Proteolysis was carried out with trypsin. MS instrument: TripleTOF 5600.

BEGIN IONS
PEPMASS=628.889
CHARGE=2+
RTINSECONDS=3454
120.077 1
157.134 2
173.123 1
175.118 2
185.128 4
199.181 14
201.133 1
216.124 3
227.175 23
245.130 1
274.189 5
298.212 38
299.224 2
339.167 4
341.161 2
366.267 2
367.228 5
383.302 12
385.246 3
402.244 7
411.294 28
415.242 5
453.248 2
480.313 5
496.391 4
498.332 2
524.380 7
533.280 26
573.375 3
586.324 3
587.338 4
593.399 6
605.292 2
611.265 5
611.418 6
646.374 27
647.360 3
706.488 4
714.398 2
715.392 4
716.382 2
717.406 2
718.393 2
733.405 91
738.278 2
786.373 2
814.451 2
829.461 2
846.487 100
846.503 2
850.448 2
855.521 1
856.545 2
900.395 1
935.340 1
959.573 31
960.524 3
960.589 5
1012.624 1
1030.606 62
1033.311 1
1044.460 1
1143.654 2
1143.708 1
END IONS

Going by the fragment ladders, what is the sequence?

Since the precursor at m/z 628.889 has charge 2+, its neutral mass is 1255.763 Da.

We read the y series from the C-terminus, starting from water plus a proton (19.018):
y1 175.118: +156.100 = R
y2 274.189: +99.071 = V
y3 402.244: +128.055 = Q
y4 533.280: +131.036 = M
y5 646.374: +113.094 = L/I
y6 733.405: +87.031 = S
y7 846.487: +113.082 = L/I
y8 959.573: +113.086 = L/I
y9 1030.606: +71.033 = A
y10 1143.708: +113.102 = L/I
The gap from the last y ion to the whole peptide (MH+) is 113.06, which corresponds to L/I

The b ions, taken from the N-terminus, build up from a proton (1.007):
b2 227.175: +226.168 = tentatively L/I + L/I
b3 298.212: +71.037 = A
b4 411.294: +113.082 = L/I
b5 524.380: +113.086 = L/I
b6 611.418: +87.038 = S

Sequence matched: LLAILSIMQVR (theoretical mass 1255.769 Da). The ladders do not distinguish L from I.

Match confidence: confident
What each peak is: 175.118 [y1 +R] | 274.189 [y2 +V] | 402.244 [y3 +Q] | 533.280 [y4 +M] | 646.374 [y5 +I] | 733.405 [y6 +S] | 846.487 [y7 +L] | 959.573 [y8 +I] | 1030.606 [y9 +A] | 1143.708 [y10 +L] | 227.175 [b2 +LL] | 298.212 [b3 +A] | 411.294 [b4 +I] | 524.380 [b5 +L] | 611.418 [b6 +S] | 855.521 [b8 +IM] | 715.392 [y6-H2O] | 716.382 [y6-NH3] | 829.461 [y7-NH3] | 415.242 [y7-NH3++] | 1012.624 [y9-H2O] | 593.399 [b6-H2O] | 706.488 [b7-H2O] | 199.181 [a2] | 383.302 [a4] | 496.391 [a5] | 157.134 [int LA-CO] | 185.128 [int LA] | 245.130 [int IM] | 385.246 [int AILS] | 960.589 [y8 isotope]